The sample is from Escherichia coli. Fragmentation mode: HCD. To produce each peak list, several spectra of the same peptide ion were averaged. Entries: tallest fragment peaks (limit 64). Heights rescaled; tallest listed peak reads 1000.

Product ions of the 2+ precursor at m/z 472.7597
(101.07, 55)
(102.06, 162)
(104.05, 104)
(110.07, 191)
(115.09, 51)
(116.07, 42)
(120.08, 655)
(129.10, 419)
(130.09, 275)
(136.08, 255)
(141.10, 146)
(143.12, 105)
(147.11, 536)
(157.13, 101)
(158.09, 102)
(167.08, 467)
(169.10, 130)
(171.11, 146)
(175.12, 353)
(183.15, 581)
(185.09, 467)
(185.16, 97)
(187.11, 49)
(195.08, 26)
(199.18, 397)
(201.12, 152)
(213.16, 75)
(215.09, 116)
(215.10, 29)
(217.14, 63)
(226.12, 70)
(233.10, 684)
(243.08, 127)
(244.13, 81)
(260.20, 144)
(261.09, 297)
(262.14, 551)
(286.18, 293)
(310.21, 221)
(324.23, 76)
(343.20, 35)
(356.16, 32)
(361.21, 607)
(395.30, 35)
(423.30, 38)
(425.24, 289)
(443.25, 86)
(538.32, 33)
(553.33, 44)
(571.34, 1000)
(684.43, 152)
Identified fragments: y1 at 147.11 | y2 at 262.14 | y3 at 361.21 | y5 at 571.34 | y5^2 at 286.18 | y6 at 684.43 | b2 at 261.09 | y1-H2O at 129.10 | y1-NH3 at 130.09 | y2-H2O at 244.13 | y3-H2O at 343.20 | y5-H2O at 553.33 | b2-H2O at 243.08 | b3-H2O at 356.16 | a1 at 102.06 | a2 at 233.10 | LV-CO internal at 185.16 | VD-CO internal at 187.11 | LV internal at 213.16 | VD internal at 215.10 | PLV internal at 310.21 | LPL internal at 324.23 | LPLV internal at 423.30 | PLVD internal at 425.24 | imm. M at 104.05
Candidates:
- EMLPLVDK - about even
- EMLPIVDK - less likely
I/L variants: identical fragment masses.